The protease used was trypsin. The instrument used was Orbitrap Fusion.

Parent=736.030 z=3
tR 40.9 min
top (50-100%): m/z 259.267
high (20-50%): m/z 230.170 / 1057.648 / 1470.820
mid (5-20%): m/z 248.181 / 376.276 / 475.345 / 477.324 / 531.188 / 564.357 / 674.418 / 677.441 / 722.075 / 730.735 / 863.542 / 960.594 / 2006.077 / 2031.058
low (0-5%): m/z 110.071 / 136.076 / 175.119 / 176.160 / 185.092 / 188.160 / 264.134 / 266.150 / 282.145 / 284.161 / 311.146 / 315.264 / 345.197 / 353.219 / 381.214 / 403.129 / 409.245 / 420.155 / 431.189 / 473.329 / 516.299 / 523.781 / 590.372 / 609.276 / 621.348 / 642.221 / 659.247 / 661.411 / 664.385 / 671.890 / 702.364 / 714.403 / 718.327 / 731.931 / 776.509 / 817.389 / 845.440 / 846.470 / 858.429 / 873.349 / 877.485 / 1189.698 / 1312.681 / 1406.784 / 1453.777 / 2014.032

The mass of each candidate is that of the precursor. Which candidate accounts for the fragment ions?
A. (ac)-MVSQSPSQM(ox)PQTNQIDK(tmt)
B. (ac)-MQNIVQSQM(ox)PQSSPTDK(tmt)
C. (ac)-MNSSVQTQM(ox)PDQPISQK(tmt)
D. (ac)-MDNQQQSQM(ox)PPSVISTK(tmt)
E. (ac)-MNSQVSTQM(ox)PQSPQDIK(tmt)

Pick D, (ac)-MDNQQQSQM(ox)PPSVISTK(tmt).

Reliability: 99%
Interpreted peaks: 376.28: y(1), 477.32: y(2), 564.36: y(3), 677.44: y(4), 776.51: y(5), 863.54: y(6), 960.59: y(7), 1057.65: y(8), 403.13: b(3), 531.19: b(4), 659.25: b(5), 642.22: b(5)-NH3, 264.13: internal PPS-H2O, 266.15: internal PSV-H2O, 282.15: internal PPS, 284.16: internal PSV, 381.21: internal PPSV, 230.17: cleaved tag